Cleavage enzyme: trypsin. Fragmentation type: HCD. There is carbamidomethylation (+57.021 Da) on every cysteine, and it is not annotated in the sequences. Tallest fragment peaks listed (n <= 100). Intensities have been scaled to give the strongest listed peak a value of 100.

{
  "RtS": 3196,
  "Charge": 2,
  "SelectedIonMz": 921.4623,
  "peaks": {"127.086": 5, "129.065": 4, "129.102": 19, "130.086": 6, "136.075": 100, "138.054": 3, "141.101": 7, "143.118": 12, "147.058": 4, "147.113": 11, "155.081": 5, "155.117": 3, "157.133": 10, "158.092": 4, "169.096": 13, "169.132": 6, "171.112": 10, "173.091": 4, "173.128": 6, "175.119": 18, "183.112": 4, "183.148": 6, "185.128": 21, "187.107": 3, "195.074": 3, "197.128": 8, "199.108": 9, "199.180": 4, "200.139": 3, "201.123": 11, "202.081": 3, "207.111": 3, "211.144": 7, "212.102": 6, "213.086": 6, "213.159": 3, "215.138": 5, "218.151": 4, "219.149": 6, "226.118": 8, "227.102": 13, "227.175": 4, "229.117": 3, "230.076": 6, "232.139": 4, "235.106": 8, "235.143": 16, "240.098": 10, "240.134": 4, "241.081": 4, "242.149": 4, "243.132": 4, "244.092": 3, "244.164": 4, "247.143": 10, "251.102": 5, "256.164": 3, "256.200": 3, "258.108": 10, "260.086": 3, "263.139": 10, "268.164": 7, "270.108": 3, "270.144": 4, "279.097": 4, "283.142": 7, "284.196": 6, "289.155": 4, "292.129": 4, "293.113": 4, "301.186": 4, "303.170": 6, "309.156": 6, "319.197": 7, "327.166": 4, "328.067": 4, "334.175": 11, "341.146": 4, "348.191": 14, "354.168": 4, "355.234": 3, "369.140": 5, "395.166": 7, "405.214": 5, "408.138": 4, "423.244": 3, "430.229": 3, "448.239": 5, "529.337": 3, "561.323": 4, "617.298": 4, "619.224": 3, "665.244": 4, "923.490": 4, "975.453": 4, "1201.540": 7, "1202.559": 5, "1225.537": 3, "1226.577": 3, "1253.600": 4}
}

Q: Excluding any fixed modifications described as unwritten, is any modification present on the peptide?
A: No, none to report.

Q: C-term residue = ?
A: That is lysine (K).

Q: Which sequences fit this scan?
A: LAYVAVDYEQELETAK [confident, 99%]

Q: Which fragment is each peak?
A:
y1-H2O+ 129.102
y1-NH3+ 130.086
immonium Y 136.075
y1+ 147.113
a2+ 157.133
b2+ 185.128
y2-H2O+ 200.139
y2-NH3+ 201.123
y2+ 218.151
y3-H2O+ 301.186
y3+ 319.197
AYV internal 334.175
b3+ 348.191
AYVA internal 405.214
DYE internal 408.138
y4-H2O+ 430.229
y4+ 448.239
y5+ 561.323

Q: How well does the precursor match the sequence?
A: With a calculated m/z of 921.4620, the error comes to +0.3 ppm.

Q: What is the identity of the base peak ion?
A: m/z 136.075 is identified as immonium Y, representing the immonium ion of tyrosine.